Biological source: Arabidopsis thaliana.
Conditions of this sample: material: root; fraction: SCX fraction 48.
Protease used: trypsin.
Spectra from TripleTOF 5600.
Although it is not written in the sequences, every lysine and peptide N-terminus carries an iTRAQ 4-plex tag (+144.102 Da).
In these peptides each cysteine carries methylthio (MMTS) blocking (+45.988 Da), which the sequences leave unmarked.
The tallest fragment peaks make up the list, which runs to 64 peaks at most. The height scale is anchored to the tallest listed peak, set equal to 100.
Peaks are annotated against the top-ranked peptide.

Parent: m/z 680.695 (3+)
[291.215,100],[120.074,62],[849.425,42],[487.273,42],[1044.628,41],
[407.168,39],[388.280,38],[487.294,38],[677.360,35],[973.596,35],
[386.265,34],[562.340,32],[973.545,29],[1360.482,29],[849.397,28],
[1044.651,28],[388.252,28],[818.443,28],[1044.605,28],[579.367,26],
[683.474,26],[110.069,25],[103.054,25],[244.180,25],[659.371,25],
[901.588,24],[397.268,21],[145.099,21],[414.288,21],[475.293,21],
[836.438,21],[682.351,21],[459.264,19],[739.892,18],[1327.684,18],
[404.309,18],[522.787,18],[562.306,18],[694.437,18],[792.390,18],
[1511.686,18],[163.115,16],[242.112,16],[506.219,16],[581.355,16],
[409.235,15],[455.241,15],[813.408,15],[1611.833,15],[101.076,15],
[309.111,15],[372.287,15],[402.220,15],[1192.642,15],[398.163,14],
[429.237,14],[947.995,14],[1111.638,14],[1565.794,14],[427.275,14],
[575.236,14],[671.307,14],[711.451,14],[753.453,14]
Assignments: {"y1": 291.22, "y3": 475.29, "y4": 562.34, "y5": 677.36, "y6": 792.39, "y7": 849.40, "b2": 414.29, "b5": 711.45, "b7": 973.55, "b7^2": 487.27, "b8": 1044.61, "b11^2": 682.35, "b13": 1565.79, "y13-18": 1511.69, "b2-17": 397.27, "b4-17": 581.36, "b5-17": 694.44}
Putative peptide: IRPSLFDAFGDDSSPK
Match confidence: confident, 99%
Lower-ranked matches: none in contention
Molecular formula: C86[13C]6H142N22[15N]2O28 | Theoretical neutral mass: 2039.0567 Da | Explained intensity: 31% | Bond coverage: 10 of 15 | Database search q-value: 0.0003 | Stretches of unproven order: I1-R2, P3-L5, F6-D7, S14-P15